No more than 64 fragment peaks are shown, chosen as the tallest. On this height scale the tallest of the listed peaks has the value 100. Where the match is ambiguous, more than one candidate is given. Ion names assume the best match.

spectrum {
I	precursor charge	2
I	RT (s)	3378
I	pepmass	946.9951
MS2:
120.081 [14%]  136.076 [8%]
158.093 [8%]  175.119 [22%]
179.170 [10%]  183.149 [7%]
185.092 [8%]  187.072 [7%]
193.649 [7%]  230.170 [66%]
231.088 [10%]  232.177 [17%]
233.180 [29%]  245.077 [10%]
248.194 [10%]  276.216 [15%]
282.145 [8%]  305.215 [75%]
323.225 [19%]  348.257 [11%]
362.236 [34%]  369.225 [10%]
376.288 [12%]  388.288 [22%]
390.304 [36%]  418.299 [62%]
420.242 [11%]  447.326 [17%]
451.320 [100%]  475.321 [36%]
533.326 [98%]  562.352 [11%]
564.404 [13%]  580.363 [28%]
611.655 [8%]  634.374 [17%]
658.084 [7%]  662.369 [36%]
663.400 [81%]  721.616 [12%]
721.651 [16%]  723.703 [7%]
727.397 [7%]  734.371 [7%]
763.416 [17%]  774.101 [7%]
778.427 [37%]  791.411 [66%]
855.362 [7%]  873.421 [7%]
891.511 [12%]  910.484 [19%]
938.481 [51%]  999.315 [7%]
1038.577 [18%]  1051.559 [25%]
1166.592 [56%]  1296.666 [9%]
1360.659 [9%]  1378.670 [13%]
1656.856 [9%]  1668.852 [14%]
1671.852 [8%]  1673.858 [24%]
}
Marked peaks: 451.320 (y1); 580.363 (y2); 727.397 (y3); 1360.659 (y8); 418.299 (b1); 533.326 (b2); 662.369 (b3); 791.411 (b4); 938.481 (b5); 1051.559 (b6); 1166.592 (b7); 562.352 (y2-H2O); 663.400 (y3-CH4SO); 778.427 (y4-CH4SO); 891.511 (y5-CH4SO); 1038.577 (y6-CH4SO); 1296.666 (y8-CH4SO); 1378.670 (b9-CH4SO); 390.304 (a1); 634.374 (a3); 763.416 (a4); 910.484 (a5); 245.077 (int(DE)); 120.081 (immonium F); 305.215 (whole tag)
Best hit: [TMTpro]-LDEEFLDM[Oxidation]EK[TMTpro]
Probability: 99%
Other candidates: -
Mods: a TMTpro tag on the N-terminus, oxidation on M8 and a TMTpro tag on K10 | Formula: C71[13C]14H135N13[15N]4O28S | Calculated monoisotopic mass: 1891.9734 Da | Precursor mass error: +1.2 ppm | Share of listed intensity explained: 62% | Taxon: Rattus norvegicus | Order taken from the database: none

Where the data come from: In terms of species, the sample is from Rattus norvegicus. Experimental condition: material: whole brain. Proteolysis was carried out with trypsin. The spectra come from Orbitrap Fusion, and fragmentation was by HCD.